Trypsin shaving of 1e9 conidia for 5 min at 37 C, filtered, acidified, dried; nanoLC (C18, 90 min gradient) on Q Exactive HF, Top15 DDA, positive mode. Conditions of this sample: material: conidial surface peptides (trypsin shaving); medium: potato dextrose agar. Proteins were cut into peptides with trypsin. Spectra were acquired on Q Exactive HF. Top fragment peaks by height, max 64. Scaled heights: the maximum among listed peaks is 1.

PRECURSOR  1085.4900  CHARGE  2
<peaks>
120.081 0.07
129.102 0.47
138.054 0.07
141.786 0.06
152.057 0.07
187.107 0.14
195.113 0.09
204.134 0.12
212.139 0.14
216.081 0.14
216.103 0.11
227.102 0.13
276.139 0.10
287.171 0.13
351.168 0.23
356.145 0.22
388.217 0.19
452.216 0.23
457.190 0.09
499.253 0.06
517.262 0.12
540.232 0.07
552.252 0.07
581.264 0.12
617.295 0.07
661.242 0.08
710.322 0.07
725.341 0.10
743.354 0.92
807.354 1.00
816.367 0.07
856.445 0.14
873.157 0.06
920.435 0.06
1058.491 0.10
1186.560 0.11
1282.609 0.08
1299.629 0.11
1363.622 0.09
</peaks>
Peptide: KM[+15.9949]FEEQANQQIPEETM[+15.9949]GK, 90%
Modifications: oxidation on M2 and oxidation on M16
Calculated mass: 2168.9718 Da
Share of listed intensity explained: 78%
Bond coverage: 8 of 17
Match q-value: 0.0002
Observed mass: 2168.965 Da
Peak assignments:
mz,ion
807.354,y7
743.354,y7-CH4SO
129.102,y1-H2O
452.216,y4
351.168,y3
356.145,int(PEE)
388.217,y4-CH4SO
187.107,y2-NH3
212.139,b2-CH4SO
856.445,y8-CH4SO
287.171,y3-CH4SO
581.264,y5
204.134,y2
517.262,y5-CH4SO
1299.629,b11-CH4SO
276.139,b2
1058.491,b9-CH4SO
457.190,int(PEET)
1363.622,b11
552.252,b4
617.295,b5-CH4SO
120.081,immonium F
920.435,y8